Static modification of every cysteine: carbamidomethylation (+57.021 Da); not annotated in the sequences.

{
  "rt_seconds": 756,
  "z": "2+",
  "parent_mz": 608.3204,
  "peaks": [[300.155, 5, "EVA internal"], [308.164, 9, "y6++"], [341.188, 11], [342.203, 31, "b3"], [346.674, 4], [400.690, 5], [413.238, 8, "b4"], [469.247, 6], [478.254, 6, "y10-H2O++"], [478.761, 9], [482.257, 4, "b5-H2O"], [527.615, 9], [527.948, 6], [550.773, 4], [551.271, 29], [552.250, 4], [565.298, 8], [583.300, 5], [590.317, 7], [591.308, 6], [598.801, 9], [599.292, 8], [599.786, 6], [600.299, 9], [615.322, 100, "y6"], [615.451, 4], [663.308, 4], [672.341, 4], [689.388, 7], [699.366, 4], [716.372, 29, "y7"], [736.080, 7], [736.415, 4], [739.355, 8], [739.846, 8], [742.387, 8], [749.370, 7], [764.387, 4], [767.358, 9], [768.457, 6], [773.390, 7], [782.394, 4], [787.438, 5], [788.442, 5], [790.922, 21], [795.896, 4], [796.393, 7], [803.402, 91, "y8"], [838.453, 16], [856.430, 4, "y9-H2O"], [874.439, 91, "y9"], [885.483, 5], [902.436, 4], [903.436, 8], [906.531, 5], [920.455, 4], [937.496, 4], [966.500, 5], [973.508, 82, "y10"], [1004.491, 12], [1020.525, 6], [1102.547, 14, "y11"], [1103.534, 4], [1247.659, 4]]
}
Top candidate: IEVASTPGQGTR [99%]
PTMs: none
Calculated mass: 1214.6255 Da
Precursor mass error: +0.6 ppm
Cleavages seen: 6 of 11
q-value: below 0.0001
Source protein: histidine kinase (MXAN_6029, Q1CZK9)
Observed mass: 1214.626 Da
Order not fixed by the main ion series: P7-R12

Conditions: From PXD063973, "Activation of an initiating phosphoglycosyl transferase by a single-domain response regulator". Derived from Myxococcus xanthus DK 1622. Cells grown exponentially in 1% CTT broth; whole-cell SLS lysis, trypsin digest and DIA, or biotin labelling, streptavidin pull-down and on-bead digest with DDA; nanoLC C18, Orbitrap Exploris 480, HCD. The sample: strain: DK1622 background; material: cells. Enzymatic digestion was performed using trypsin. The instrument was Orbitrap Exploris 480, and the fragmentation method was HCD.